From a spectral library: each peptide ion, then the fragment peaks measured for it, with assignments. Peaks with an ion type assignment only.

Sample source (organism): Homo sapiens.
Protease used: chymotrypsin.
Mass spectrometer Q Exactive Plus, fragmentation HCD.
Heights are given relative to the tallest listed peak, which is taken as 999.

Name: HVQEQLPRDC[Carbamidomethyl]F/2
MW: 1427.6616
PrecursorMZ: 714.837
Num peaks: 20
101.071 56 imm. Q
102.055 65 imm. E
110.072 667 imm. H
120.081 191 imm. F
209.140 999 a(2)
237.134 812 b(2)
347.181 273 b(3)-H2O
494.233 71 b(4)
552.285 75 b(9)++
677.276 71 y(5)-NH3
694.295 267 y(5)
706.333 74 p-NH3++
735.375 85 b(6)
807.376 146 y(6)
935.439 127 y(7)
1064.483 253 y(8)
1174.522 67 y(9)-H2O
1175.501 174 y(9)-NH3
1192.539 885 y(9)
1291.610 242 y(10)
P(correct): 99%

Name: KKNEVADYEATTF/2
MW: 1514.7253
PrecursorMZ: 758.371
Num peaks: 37
102.055 91 imm. E
120.081 293 imm. F
136.076 427 imm. Y
166.086 489 y(1)
173.092 70 AT internal
175.108 163 TT-CO internal
185.092 220 TT-H2O internal
203.103 467 TT internal
244.093 98 NE internal
249.123 163 y(2)-H2O
251.103 112 DY-CO internal
257.197 97 b(2)
265.118 73 YE-CO internal
267.134 999 y(2)
279.097 87 DY internal
293.113 170 YE internal
343.160 73 NEV internal
350.173 67 y(3)-H2O
364.151 119 YEA internal
368.181 72 y(3)
408.140 84 DYE internal
479.176 126 ADYE internal
500.285 97 b(4)
539.263 144 b(9)++
574.783 245 b(10)++
599.351 268 b(5)
616.303 278 b(11)-H2O++
625.305 140 b(11)++
666.825 275 b(12)-H2O++
670.389 200 b(6)
675.830 121 b(12)++
785.415 295 b(7)
948.478 191 b(8)
1077.520 340 b(9)
1148.555 470 b(10)
1231.597 152 b(11)-H2O
1249.607 333 b(11)
P(correct): 99%

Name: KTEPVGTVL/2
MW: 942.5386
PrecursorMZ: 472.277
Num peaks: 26
132.102 999 y(1)
169.134 54 PV-CO internal
173.128 79 TV-CO internal
197.128 85 PV internal
199.108 49 EP-CO internal
201.123 67 TV internal
212.139 53 b(2)-H2O
227.102 73 EP internal
230.150 50 b(2)
231.170 368 y(2)
254.150 38 PVG internal
278.161 46 b(5)++
341.181 46 b(3)-H2O
348.191 132 b(7)-H2O++
355.197 105 PVGT internal
357.196 47 b(7)++
359.193 117 b(3)
456.244 85 b(4)
555.313 187 b(5)
585.358 43 y(6)
612.335 171 b(6)
695.372 937 b(7)-H2O
713.382 623 b(7)
784.453 95 a(8)
794.436 223 b(8)-H2O
812.451 348 b(8)
P(correct): 99%

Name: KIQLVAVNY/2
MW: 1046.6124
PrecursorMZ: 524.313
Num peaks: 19
101.071 140 imm. Q
136.075 999 imm. Y
182.081 709 y(1)
278.113 82 y(2)-H2O
279.097 484 y(2)-NH3
285.155 112 AVN internal
291.702 68 b(5)++
296.124 420 y(2)
341.218 143 QLV internal
352.234 64 b(3)-H2O
370.244 73 b(3)
412.253 132 QLVA internal
483.328 179 b(4)
582.397 371 b(5)
625.442 128 a(6)
653.433 835 b(6)
724.505 92 a(7)
752.503 302 b(7)
866.542 83 b(8)
P(correct): 99%

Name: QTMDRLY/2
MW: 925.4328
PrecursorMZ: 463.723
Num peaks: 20
101.071 114 a(1)
104.053 308 imm. M
136.075 424 imm. Y
182.081 407 y(1)
202.119 53 a(2)
212.102 167 b(2)-H2O
213.088 75 b(2)-NH3
230.114 61 b(2)
272.136 57 DR internal
295.166 71 y(2)
307.639 96 b(5)-H2O++
373.186 204 b(6)++
403.177 67 MDR internal
451.266 263 y(3)
454.714 999 p-H2O++
458.172 64 b(4)-H2O
566.292 624 y(4)
615.255 412 b(5)-NH3
697.332 756 y(5)
798.376 155 y(6)
P(correct): 99%

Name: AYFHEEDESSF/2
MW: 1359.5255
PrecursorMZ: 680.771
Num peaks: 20
102.055 151 imm. E
110.071 247 imm. H
120.081 999 imm. F
136.075 640 imm. Y
147.076 77 SS-CO internal
166.086 984 y(1)
175.071 97 SS internal
207.112 276 a(2)
217.081 76 ES internal
235.107 160 b(2)
253.118 436 y(2)
511.175 68 HEED internal
519.234 119 b(4)
648.274 176 b(5)
777.315 103 b(6)
892.340 260 b(7)
1021.381 223 b(8)
1090.406 169 b(9)-H2O
1108.414 109 b(9)
1177.438 96 b(10)-H2O
P(correct): 99%